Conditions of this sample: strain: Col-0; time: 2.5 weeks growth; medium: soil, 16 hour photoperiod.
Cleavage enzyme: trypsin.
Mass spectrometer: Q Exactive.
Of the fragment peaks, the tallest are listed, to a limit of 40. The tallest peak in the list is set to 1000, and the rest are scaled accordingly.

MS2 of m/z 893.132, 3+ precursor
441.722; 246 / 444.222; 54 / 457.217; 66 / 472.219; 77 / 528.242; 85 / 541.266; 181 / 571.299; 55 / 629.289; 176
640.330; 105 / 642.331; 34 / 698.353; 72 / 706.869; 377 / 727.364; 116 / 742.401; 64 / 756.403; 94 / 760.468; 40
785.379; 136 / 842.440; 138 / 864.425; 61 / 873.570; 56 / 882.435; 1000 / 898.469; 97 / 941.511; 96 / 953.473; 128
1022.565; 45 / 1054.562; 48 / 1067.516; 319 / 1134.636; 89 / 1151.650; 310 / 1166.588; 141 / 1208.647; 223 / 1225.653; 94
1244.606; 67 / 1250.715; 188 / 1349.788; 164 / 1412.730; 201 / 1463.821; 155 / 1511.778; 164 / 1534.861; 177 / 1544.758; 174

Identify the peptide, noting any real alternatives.
1) M(+15.99)NPLVSLLHLYDVVNAPGVTADVSH | 0.95

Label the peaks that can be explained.
441.722,y_9++
472.219,b_4
528.242,y_5
541.266,internal PGVTAD
571.299,b_5
629.289,y_6
698.353,b_12-NH3++
706.869,b_12++
756.403,b_13++
785.379,y_8
864.425,y_9-H2O
882.435,y_9
898.469,b_16++
953.473,y_10
1067.516,y_11
1134.636,b_10
1166.588,y_12
1208.647,y_23++
1412.730,b_12
1511.778,b_13

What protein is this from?
Malate dehydrogenase 2, peroxisomal (PMDH2, Q9ZP05), residues 64 to 88; it is shared, with other genes numbering 1.

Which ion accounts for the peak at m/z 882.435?
The ion observed at m/z 882.435 is y_9. It represents the last 9 residues (PGVTADVSH), charge 1+.

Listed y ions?
y5, y6, y8, y9, y10, y11, y12 and y23.